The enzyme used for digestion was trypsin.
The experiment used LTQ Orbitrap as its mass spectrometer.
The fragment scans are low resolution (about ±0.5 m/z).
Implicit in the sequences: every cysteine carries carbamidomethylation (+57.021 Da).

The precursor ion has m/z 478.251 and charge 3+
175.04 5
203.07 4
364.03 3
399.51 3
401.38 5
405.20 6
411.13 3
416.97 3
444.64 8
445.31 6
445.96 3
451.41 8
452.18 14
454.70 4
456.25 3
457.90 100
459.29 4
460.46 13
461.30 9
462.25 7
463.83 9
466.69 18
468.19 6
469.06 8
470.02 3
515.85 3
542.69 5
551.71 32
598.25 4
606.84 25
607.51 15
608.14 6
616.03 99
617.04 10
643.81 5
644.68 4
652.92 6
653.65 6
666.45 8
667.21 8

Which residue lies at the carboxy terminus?
Lysine [K].

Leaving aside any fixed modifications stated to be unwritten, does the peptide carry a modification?
No, none.

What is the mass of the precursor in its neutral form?
1431.731 Da. Working: subtract the proton mass 1.00728 from the m/z, then multiply by 3.

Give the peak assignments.
175.04 = a2, 203.07 = b2, 444.64 = y11+++, 451.41 = y7++, 452.18 = b8++, 515.85 = y8++, 551.71 = y9++, 606.84 = y10-H2O++, 616.03 = y10++, 643.81 = b11++, 666.45 = y11++

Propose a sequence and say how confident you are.
1) TTEAEKNERVQK | 99%

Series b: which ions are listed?
b2, b8 and b11.

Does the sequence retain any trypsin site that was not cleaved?
It contains 2, located after K6 and R9.